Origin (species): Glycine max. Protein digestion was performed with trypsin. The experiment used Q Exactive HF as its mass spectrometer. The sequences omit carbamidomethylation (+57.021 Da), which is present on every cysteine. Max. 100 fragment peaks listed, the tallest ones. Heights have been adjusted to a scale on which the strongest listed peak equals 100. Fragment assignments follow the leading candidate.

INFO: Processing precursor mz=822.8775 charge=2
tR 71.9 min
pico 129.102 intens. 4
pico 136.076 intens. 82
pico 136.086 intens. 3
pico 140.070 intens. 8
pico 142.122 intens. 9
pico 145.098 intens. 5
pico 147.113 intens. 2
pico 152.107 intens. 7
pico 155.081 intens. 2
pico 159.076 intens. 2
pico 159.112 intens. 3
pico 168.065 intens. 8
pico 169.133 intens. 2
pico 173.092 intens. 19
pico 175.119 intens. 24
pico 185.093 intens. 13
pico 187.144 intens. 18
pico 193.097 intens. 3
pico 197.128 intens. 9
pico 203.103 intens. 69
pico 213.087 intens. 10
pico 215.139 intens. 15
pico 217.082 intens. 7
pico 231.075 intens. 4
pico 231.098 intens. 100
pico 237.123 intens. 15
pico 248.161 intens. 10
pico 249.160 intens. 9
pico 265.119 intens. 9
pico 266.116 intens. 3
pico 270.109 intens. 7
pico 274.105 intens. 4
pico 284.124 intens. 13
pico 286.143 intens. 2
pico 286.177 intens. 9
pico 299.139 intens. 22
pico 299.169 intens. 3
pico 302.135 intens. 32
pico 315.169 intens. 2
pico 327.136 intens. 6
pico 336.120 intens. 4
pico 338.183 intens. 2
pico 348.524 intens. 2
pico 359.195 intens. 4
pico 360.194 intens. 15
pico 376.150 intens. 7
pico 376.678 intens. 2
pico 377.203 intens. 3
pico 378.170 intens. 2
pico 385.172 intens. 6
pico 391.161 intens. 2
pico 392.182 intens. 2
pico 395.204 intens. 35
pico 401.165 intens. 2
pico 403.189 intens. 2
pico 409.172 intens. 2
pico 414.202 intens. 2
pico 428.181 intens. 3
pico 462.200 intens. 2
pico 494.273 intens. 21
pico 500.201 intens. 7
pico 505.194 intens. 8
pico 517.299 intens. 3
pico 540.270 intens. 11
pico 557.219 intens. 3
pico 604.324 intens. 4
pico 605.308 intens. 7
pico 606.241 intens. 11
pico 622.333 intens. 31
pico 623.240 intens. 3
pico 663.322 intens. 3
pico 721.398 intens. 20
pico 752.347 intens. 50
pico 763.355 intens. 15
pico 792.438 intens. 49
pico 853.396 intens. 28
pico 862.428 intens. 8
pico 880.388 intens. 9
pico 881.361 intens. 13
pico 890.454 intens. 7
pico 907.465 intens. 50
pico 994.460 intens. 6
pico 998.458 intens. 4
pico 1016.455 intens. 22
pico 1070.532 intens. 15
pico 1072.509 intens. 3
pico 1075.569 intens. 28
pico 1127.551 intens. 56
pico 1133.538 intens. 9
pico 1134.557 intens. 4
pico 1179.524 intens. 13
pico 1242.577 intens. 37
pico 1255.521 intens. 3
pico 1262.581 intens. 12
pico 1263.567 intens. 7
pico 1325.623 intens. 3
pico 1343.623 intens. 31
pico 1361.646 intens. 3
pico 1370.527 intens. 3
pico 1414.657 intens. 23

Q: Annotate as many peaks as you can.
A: 175.119: y1, 338.183: y2, 395.204: y3, 494.273: y4, 622.333: y5, 721.398: y6, 792.438: y7, 907.465: y8, 1070.532: y9, 1127.551: y10, 1242.577: y11, 1343.623: y12, 1414.657: y13, 231.098: b2, 302.135: b3, 605.308: y5-NH3, 1325.623: y12-H2O, 763.355: y14-H2O^2, 213.087: b2-H2O, 284.124: b3-H2O, 385.172: b4-H2O, 500.201: b5-H2O, 557.219: b6-H2O, 203.103: a2, 145.098: AT-CO internal, 155.081: AT-H2O internal, 173.092: AT internal, 217.082: TD internal, 274.105: TDG internal, 336.120: DGY internal, 414.202: DAVQ internal, 136.076: imm(Y)

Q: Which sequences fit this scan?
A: TEATDGYDAVQVGYR
Confidence in the match: secure

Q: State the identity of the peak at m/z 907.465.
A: m/z 907.465 is identified as y8, representing the last 8 residues (DAVQVGYR), charge 1+.

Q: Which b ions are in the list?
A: b2 and b3.

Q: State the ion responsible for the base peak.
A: The ion b2 gives the peak at m/z 231.098; it corresponds to the first 2 residues (TE), charge 1+.